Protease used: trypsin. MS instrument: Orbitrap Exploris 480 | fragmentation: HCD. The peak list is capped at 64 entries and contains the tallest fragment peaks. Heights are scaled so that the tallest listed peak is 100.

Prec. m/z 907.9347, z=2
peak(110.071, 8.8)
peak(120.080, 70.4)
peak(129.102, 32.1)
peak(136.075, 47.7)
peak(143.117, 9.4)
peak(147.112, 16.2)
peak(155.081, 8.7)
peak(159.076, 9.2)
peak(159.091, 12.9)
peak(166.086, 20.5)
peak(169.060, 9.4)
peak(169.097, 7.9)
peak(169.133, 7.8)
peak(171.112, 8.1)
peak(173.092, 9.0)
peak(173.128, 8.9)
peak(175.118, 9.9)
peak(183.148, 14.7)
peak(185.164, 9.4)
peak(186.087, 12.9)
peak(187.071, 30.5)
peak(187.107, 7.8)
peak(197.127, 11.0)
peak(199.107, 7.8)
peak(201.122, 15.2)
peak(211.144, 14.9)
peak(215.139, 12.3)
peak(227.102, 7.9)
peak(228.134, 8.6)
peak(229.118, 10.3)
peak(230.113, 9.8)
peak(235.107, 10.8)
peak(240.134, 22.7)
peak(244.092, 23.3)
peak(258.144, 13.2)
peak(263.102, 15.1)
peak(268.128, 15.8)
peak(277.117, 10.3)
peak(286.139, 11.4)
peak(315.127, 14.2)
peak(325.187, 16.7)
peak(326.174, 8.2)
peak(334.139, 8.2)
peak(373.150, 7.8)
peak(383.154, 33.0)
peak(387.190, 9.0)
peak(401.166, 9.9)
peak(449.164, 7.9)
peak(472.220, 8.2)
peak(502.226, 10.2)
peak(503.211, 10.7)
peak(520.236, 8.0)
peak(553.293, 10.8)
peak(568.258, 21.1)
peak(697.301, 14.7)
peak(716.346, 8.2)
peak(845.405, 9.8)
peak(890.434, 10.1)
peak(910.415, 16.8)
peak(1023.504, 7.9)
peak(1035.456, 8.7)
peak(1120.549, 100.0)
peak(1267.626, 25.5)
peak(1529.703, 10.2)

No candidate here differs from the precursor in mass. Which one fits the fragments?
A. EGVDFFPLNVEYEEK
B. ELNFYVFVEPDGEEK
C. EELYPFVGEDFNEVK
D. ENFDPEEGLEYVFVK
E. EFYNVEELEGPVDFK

A. Compare the matched b and y ions: 11 for A, 1 for B, 1 for C, 2 for D and 2 for E.

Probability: 0.90
Identified fragments: 147.112 -> y1, 568.258 -> y4, 697.301 -> y5, 910.415 -> y7, 1023.504 -> y8, 1120.549 -> y9, 1267.626 -> y10, 1529.703 -> y12, 187.071 -> b2, 286.139 -> b3, 401.166 -> b4, 129.102 -> y1-H2O, 387.190 -> y3-H2O, 169.060 -> b2-H2O, 268.128 -> b3-H2O, 383.154 -> b4-H2O, 159.076 -> a2, 258.144 -> a3, 183.148 -> internal PL-CO, 201.122 -> internal VE-CO, 211.144 -> internal PL, 228.134 -> internal LN, 229.118 -> internal VE, 235.107 -> internal DF-CO, 263.102 -> internal DF, 325.187 -> internal PLN, 553.293 -> internal PLNVE, 120.080 -> imm F, 136.075 -> imm Y